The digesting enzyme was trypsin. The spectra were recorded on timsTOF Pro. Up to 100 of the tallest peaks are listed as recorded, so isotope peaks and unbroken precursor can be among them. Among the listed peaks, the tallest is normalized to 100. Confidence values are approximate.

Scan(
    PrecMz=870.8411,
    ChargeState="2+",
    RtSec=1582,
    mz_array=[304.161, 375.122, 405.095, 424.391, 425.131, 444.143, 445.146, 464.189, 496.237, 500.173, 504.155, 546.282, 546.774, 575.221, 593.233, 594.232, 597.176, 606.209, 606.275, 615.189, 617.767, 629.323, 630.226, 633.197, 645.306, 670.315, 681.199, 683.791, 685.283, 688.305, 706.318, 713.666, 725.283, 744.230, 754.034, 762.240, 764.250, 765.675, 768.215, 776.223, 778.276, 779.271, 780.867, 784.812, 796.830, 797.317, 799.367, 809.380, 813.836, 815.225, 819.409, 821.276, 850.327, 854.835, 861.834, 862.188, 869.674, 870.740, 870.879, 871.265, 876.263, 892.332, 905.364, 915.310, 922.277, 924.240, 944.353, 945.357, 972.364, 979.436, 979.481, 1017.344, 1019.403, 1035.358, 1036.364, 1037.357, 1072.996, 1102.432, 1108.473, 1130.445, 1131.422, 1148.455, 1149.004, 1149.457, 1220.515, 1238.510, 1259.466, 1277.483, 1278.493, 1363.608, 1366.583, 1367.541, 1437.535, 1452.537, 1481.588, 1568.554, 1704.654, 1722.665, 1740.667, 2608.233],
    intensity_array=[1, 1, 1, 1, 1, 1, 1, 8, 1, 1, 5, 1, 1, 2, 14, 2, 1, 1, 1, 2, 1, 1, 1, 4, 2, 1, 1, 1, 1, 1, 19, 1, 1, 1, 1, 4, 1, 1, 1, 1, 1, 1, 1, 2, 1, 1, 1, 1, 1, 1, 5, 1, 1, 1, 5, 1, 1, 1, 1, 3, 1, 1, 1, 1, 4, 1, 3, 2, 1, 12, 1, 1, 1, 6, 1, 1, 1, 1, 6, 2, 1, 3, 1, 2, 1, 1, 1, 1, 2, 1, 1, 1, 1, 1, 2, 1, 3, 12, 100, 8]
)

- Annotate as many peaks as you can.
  {"304.161": "y2", "464.189": "y3", "504.155": "b5", "575.221": "y4-H2O", "593.233": "y4", "594.232": "y4 iso1", "615.189": "b6-H2O", "633.197": "b6", "683.791": "y10 2+", "688.305": "y5-H2O", "706.318": "y5", "744.230": "b7-H2O", "762.240": "b7", "784.812": "y12 2+", "819.409": "y6", "861.834": "parent-H2O 2+", "922.277": "b8", "979.436": "y7", "1017.344": "b9-H2O", "1035.358": "b9", "1036.364": "b9 iso1", "1108.473": "y8", "1130.445": "b10-H2O", "1148.455": "b10", "1149.457": "b10 iso1", "1259.466": "b11-H2O", "1277.483": "b11", "1437.535": "b12", "1481.588": "y11", "1740.667": "parent"}

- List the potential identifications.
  {"DGSDEEEC[+57.0215]ILEC[+57.0215]ER": "very high"}